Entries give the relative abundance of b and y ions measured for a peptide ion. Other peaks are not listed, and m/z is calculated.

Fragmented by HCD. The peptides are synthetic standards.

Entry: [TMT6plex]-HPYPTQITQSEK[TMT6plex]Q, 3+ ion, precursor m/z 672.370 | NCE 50
147.076 / 2% [y1]
184.118 / 3% [b1²⁺]
232.645 / 2% [b2²⁺]
314.176 / 5% [b3²⁺]
367.229 / 100% [b1]
464.282 / 10% [b2]
504.334 / 11% [y2]
627.345 / 29% [b3]
633.377 / 3% [y3]
720.409 / 8% [y4]
825.446 / 2% [b5]
848.468 / 1% [y5]
949.515 / 2% [y6]

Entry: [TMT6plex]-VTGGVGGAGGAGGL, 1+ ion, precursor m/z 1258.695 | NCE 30
329.239 / 100% [b1]
430.286 / 54% [b2]
431.225 / 12% [y6]
487.308 / 29% [b3]
502.262 / 7% [y7]
544.329 / 87% [b4]
616.305 / 13% [y9]
643.398 / 86% [b5]
700.419 / 30% [b6]
757.441 / 39% [b7]
828.478 / 52% [b8]
885.499 / 21% [b9]
942.521 / 25% [b10]
1013.558 / 22% [b11]
1070.579 / 9% [b12]

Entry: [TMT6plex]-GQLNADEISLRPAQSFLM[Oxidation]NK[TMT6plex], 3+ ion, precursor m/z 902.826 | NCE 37
287.192 / 38% [b1]
376.276 / 42% [y1]
415.250 / 69% [b2]
490.319 / 44% [y2]
528.334 / 35% [b3]
637.354 / 8% [y3]
642.377 / 35% [b4]
713.414 / 21% [b5]
713.896 / 50% [b11²⁺]
750.438 / 6% [y4]
828.441 / 100% [b6]
861.970 / 6% [b14²⁺]
875.498 / 21% [y13²⁺]
897.507 / 25% [y5]
940.019 / 12% [y14²⁺]
957.484 / 52% [b7]
979.021 / 10% [b16²⁺]
984.539 / 4% [y6]
1035.563 / 8% [b17²⁺]
1070.568 / 21% [b8]
1146.615 / 4% [y18²⁺]
1157.600 / 12% [b9]
1270.684 / 6% [b10]
1280.687 / 6% [y9]

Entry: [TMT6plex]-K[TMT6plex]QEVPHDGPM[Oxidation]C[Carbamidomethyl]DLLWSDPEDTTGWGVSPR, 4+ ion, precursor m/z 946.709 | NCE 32
175.119 / 3% [y1]
272.172 / 12% [y2]
359.204 / 19% [y3]
422.768 / 5% [b3²⁺]
450.591 / 2% [b8³⁺]
458.272 / 3% [y4]
472.302 / 9% [b4²⁺]
482.942 / 2% [b9³⁺]
515.294 / 24% [y5]
531.953 / 7% [b10³⁺]
585.297 / 3% [b11³⁺]
587.428 / 3% [b1]
589.358 / 9% [b6²⁺]
623.639 / 100% [b12³⁺]
646.872 / 24% [b7²⁺]
651.310 / 19% [y12²⁺]
661.334 / 57% [b13³⁺]
675.383 / 9% [b8²⁺]
699.029 / 19% [b14³⁺]
701.373 / 9% [y6]
758.394 / 22% [y7]
761.055 / 3% [b15³⁺]
790.066 / 2% [b16³⁺]
797.427 / 7% [b10²⁺]
828.408 / 7% [b17³⁺]
844.529 / 7% [b3]
859.442 / 16% [y8]
934.955 / 22% [b12²⁺]
943.598 / 17% [b4]
960.490 / 24% [y9]
991.497 / 31% [b13²⁺]
1048.039 / 26% [b14²⁺]
1075.517 / 17% [y10]
1141.079 / 3% [b15²⁺]
1177.709 / 3% [b6]
1184.595 / 2% [b16²⁺]
1204.559 / 7% [y11]
1242.109 / 10% [b17²⁺]
1292.736 / 10% [b7]
1301.612 / 55% [y12]
1416.639 / 9% [y13]
1503.671 / 16% [y14]
1689.750 / 5% [y15]

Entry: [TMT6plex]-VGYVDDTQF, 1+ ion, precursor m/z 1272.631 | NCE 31
294.145 / 1% [y2]
329.239 / 27% [b1]
386.260 / 21% [b2]
395.193 / 1% [y3]
549.323 / 58% [b3]
648.392 / 27% [b4]
763.419 / 64% [b5]
878.446 / 100% [b6]
979.493 / 22% [b7]
1107.552 / 21% [b8]

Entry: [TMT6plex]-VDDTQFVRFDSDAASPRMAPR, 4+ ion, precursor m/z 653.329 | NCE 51
172.108 / 3% [y3²⁺]
175.119 / 100% [y1]
272.172 / 46% [y2]
329.239 / 36% [b1]
343.209 / 24% [y3]
364.205 / 14% [y6²⁺]
407.721 / 3% [y7²⁺]
444.266 / 57% [b2]
474.249 / 38% [y4]
478.758 / 24% [y9²⁺]
536.272 / 2% [y10²⁺]
559.292 / 93% [b3]
579.788 / 5% [y11²⁺]
595.822 / 2% [b8²⁺]
660.340 / 19% [b4]
669.356 / 2% [b9²⁺]
726.870 / 8% [b10²⁺]
770.386 / 5% [b11²⁺]
780.381 / 2% [b19³⁺]
788.399 / 21% [b5]
827.899 / 12% [b12²⁺]
863.418 / 2% [b13²⁺]
935.467 / 7% [b6]
1034.536 / 3% [b7]
1141.535 / 2% [y20²⁺]

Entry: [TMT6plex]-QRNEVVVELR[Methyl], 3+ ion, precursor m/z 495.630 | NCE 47
189.135 / 100% [y1]
257.669 / 16% [b2²⁺]
302.219 / 38% [y2]
314.690 / 9% [b3²⁺]
358.229 / 22% [b1]
379.211 / 40% [b4²⁺]
428.746 / 15% [b5²⁺]
431.261 / 11% [y3]
478.280 / 19% [b6²⁺]
514.330 / 7% [b2]
527.814 / 4% [b7²⁺]
530.330 / 22% [y4]
629.398 / 20% [y5]
728.466 / 7% [y6]
757.415 / 5% [b4]
856.484 / 6% [b5]
857.509 / 8% [y7]
955.552 / 5% [b6]

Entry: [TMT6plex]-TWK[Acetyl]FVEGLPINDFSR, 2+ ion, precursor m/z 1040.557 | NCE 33
175.119 / 24% [y1]
262.151 / 8% [y2]
331.218 / 61% [b1]
409.219 / 100% [y3]
517.297 / 37% [b2]
524.246 / 9% [y4]
560.305 / 4% [b7²⁺]
638.289 / 12% [y5]
687.403 / 82% [b3]
834.471 / 62% [b4]
848.426 / 83% [y7]
933.540 / 49% [b5]
961.510 / 9% [y8]
1018.532 / 83% [y9]
1062.582 / 46% [b6]
1119.604 / 38% [b7]
1147.574 / 42% [y10]
1232.688 / 65% [b8]
1246.643 / 33% [y11]
1393.711 / 40% [y12]
1442.824 / 5% [b10]
1563.817 / 13% [y13]
1671.894 / 8% [b12]
1749.896 / 10% [y14]

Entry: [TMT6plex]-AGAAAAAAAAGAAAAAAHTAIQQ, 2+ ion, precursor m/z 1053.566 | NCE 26
147.076 / 3% [y1]
275.135 / 5% [y2]
301.207 / 4% [b1]
429.266 / 5% [b3]
500.303 / 6% [b4]
560.304 / 4% [y5]
571.340 / 7% [b5]
642.377 / 9% [b6]
697.363 / 13% [y6]
713.414 / 12% [b7]
768.400 / 9% [y7]
773.918 / 22% [b18²⁺]
784.451 / 11% [b8]
824.442 / 39% [b19²⁺]
839.437 / 11% [y8]
855.489 / 12% [b9]
859.960 / 47% [b20²⁺]
910.474 / 6% [y9]
916.502 / 100% [b21²⁺]
926.526 / 15% [b10]
980.532 / 97% [b22²⁺]
981.511 / 7% [y10]
983.547 / 5% [b11]
1054.584 / 17% [b12]
1125.621 / 8% [b13]
1180.607 / 8% [y13]
1196.658 / 9% [b14]
1251.644 / 6% [y14]
1267.696 / 8% [b15]
1322.681 / 6% [y15]
1338.733 / 8% [b16]
1409.770 / 9% [b17]
1464.755 / 5% [y17]
1535.792 / 4% [y18]